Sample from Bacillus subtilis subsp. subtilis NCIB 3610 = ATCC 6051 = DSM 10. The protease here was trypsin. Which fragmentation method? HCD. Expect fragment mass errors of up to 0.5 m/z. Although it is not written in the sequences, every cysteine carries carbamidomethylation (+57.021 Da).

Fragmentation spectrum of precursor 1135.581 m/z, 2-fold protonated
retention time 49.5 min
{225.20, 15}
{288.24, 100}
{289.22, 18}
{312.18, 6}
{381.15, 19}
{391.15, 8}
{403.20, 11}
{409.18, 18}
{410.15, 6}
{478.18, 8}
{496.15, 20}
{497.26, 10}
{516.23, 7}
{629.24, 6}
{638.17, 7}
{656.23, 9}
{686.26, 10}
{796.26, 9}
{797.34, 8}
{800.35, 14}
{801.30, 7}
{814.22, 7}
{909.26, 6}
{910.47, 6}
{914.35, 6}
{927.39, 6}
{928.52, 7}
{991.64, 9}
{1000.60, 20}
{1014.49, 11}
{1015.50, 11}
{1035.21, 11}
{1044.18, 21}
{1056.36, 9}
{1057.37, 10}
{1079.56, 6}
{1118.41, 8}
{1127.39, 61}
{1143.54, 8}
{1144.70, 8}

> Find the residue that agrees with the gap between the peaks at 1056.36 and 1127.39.
With a residue mass of 71.04, alanine (A) matches the gap of 71.03.

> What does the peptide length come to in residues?
It contains 21 residues.

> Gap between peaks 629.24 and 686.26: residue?
Gap of 57.02 observed, consistent with residue mass 57.02 for glycine (G).

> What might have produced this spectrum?
LASHSCGTIEAETINGLIDLR
Chance of being right: 0.99

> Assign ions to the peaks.
288.24 y2, 381.15 a4, 391.15 b4-H2O, 403.20 y3, 409.18 b4, 410.15 b4 13C, 478.18 b5-H2O, 496.15 b5, 516.23 y4, 629.24 y5, 638.17 b6-H2O, 656.23 b6, 686.26 y6, 796.26 b8-H2O, 800.35 y7, 801.30 y7 13C, 814.22 b8, 909.26 b9-H2O, 927.39 b9, 1014.49 y9, 1056.36 b10, 1127.39 b11, 1143.54 y10